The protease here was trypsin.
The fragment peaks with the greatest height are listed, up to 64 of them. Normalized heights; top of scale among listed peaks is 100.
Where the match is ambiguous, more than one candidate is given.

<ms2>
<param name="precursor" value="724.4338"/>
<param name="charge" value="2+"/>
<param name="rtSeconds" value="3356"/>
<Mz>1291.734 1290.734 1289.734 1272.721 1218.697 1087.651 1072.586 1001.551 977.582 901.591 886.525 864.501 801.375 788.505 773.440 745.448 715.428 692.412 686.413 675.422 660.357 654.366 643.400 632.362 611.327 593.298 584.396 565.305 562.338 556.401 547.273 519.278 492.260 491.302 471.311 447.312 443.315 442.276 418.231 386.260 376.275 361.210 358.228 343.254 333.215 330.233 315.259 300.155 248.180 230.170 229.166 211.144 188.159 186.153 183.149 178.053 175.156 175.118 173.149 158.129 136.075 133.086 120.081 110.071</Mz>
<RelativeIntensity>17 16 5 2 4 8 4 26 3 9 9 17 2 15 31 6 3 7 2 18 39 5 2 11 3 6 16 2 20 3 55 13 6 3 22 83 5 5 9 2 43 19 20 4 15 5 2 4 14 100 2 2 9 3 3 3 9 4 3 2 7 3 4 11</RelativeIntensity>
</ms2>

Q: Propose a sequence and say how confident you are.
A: {"(+229.16)-MGEIIIDAK(+229.16)": "99%"}

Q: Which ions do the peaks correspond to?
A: whole tag 230.170, internal GEI 300.155, a1 333.215, b1 361.210, y1 376.275, b2 418.231, y2 447.312, a3 519.278, b3 547.273, y3 562.338, a4 632.362, b4 660.357, y4 675.422, p-H2O²⁺ 715.428, a5 745.448, b5 773.440, y5 788.505, b6 886.525, y6 901.591, b7 1001.551, b8 1072.586, y8 1087.651

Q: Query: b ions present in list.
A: b1, b2, b3, b4, b5, b6, b7 and b8.

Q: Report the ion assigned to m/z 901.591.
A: The signal at m/z 901.591 is annotated y6: the last 6 residues (IIIDAK), charge 1+.